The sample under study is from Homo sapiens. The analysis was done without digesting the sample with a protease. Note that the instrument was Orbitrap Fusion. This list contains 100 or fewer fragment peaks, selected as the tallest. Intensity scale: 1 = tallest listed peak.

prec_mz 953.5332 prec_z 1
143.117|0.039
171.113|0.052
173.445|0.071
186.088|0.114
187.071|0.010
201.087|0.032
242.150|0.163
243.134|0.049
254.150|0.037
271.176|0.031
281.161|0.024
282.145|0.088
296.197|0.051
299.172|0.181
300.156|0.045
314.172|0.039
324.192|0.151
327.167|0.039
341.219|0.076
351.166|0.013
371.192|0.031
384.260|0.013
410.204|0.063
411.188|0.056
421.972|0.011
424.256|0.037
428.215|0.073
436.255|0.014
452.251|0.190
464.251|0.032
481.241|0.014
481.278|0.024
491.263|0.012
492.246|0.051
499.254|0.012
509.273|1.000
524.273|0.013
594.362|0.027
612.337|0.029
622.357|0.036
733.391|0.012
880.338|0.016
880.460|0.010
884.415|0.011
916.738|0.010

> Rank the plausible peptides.
(pyro)-QVIQGLEAL (prob. 99%)

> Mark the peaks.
{"509.273": "b_5", "452.251": "b_4", "299.172": "internal IQG", "242.150": "internal IQ", "324.192": "b_3", "186.088": "internal QG", "282.145": "internal GLE-H2O", "341.219": "internal VIQ", "428.215": "internal QGLE", "171.113": "internal GL", "296.197": "a_3", "492.246": "b_5-NH3", "243.134": "internal LE", "300.156": "internal GLE", "314.172": "y_3-H2O", "143.117": "internal GL-CO", "424.256": "a_4", "622.357": "b_6", "201.087": "internal EA", "371.192": "internal GLEA", "612.337": "y_6-H2O", "594.362": "a_6", "481.278": "a_5", "491.263": "b_5-H2O", "733.391": "b_7-H2O"}

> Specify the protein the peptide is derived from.
Kinesin light chain 1 (KLC1, Q07866), residues 30 to 38.